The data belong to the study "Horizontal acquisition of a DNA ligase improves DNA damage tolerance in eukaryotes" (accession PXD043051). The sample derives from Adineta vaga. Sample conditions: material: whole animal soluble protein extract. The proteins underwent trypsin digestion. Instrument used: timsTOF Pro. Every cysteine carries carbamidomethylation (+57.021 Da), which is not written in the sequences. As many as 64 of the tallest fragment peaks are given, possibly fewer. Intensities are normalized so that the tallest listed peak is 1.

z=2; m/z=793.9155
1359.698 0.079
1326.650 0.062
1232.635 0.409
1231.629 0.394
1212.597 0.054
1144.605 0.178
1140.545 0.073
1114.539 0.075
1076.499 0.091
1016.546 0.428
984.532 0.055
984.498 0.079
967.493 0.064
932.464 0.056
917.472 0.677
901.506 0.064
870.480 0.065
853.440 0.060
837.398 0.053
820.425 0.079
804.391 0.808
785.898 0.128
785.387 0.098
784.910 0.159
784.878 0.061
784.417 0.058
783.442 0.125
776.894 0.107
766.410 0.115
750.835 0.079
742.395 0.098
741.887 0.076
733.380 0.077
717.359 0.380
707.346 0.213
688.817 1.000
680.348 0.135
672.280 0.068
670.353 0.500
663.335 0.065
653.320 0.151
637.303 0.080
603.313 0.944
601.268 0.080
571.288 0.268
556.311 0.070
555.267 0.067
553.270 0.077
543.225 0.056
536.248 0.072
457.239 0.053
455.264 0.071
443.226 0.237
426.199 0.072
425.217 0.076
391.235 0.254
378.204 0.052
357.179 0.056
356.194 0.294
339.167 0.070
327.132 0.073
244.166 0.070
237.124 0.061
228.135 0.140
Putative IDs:
  NLQSQVLSNPDFPK, almost certain
Modifications: none
Fragment ions: 228.14 -> b2; 244.17 -> y2; 327.13 -> int(NPD); 339.17 -> b3-NH3; 356.19 -> b3; 391.24 -> y3; 425.22 -> b4-H2O; 426.20 -> b4-NH3; 443.23 -> b4; 457.24 -> int(LQSQ); 553.27 -> b5-H2O; 571.29 -> b5; 603.31 -> y5; 653.32 -> b6-NH3; 670.35 -> b6; 680.35 -> y12^2+; 717.36 -> y6; 766.41 -> b7-NH3; 783.44 -> b7; 784.91 -> parent-H2O^2+; 804.39 -> y7; 853.44 -> b8-NH3; 870.48 -> b8; 917.47 -> y8; 967.49 -> b9-NH3; 1016.55 -> y9; 1144.61 -> y10; 1231.63 -> y11; 1232.64 -> y11 M+1; 1326.65 -> b12-NH3; 1359.70 -> y12